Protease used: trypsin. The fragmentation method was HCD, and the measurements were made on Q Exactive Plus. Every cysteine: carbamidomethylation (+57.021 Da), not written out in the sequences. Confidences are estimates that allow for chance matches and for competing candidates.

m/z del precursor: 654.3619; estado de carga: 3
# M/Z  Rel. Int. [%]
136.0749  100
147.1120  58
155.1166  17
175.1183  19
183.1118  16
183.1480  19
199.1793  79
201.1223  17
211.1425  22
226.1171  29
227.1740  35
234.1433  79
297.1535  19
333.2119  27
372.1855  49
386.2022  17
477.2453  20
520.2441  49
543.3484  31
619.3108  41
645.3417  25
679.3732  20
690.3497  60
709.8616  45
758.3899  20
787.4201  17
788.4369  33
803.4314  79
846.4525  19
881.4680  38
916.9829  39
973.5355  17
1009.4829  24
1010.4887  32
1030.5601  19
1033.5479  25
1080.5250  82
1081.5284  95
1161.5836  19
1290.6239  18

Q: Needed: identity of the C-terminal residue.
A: Residue: lysine (K).

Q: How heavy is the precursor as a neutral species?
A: 1960.064 Da, where the mass equals 3 times (m/z − 1.00728).

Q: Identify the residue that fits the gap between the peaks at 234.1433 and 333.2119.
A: The gap is 99.0686, which matches valine (V), residue mass 99.0684.

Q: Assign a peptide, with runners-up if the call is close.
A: KAADGRVLVYTDEPLVSK
Reliability: 99%

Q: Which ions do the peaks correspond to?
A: Y immonium (136.0749) | y1 (147.1120) | b2-NH3 (183.1118) | y2 (234.1433) | y3 (333.2119) | b4 (386.2022) | y5 (543.3484) | b12++ (645.3417) | b13++ (709.8616) | b14++ (758.3899) | y7 (787.4201) | y14++ (788.4369) | y16++ (881.4680) | y17++ (916.9829)

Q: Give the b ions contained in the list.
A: b4, b12, b13 and b14.

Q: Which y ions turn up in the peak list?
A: y1, y2, y3, y5, y7, y14, y16 and y17.

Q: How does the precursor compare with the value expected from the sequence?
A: A theoretical m/z of 654.3616 puts the error at +0.5 ppm.

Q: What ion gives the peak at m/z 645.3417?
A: m/z 645.3417 is labelled b12++, which refers to the first 12 residues (KAADGRVLVYTD), charge 2+.